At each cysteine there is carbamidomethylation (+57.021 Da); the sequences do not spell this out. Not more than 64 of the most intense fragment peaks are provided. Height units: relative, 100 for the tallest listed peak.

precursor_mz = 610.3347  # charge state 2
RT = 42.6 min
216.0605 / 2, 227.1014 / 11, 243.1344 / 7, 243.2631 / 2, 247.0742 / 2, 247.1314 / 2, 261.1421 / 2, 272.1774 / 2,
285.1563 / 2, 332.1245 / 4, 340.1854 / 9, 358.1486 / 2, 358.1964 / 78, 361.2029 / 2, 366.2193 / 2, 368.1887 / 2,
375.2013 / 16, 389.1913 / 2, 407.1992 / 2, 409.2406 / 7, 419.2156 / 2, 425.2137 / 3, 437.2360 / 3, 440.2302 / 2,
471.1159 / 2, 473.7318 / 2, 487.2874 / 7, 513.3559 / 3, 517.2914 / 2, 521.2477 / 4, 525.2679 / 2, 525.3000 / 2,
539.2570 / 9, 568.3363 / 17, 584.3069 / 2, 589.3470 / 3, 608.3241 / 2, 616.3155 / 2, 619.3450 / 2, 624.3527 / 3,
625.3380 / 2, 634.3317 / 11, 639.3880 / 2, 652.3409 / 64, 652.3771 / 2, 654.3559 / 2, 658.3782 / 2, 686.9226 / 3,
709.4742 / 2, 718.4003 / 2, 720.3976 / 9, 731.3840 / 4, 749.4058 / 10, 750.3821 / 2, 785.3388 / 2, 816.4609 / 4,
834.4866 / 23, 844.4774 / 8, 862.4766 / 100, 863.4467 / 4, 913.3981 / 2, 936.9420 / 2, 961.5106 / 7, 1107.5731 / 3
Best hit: HSTVGGLPLPEL, probability 0.99
Modifications: none
Formula: C55H90N14O17
Monoisotopic mass: 1218.6608 Da
Matched intensity: 74%
Bonds covered: 6 of 11
Source protein: Malate dehydrogenase (mdh, B8GVT2)
Organism: Caulobacter vibrioides
Neutral mass: 1218.655 Da
Fragment ions:
ion	m/z
b9	862.4766
y3	358.1964
b7	652.3409
a9	834.4866
y5	568.3363
b8(2+)	375.2013
b7-H2O	634.3317
int. PE	227.1014
b6	539.2570
y3-H2O	340.1854
b9-H2O	844.4774
y2-H2O	243.1344
b8-H2O	731.3840
b6-H2O	521.2477
int. PLPE	437.2360
b4	425.2137
y2	261.1421
b4-H2O	407.1992

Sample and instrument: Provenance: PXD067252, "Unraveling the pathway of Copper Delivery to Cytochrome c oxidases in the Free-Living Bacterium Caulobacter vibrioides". Taxonomy: Caulobacter vibrioides NA1000. Sample conditions: strain: NA1000; material: whole cells. Enzymatic digestion was performed using trypsin. Instrument = timsTOF Pro.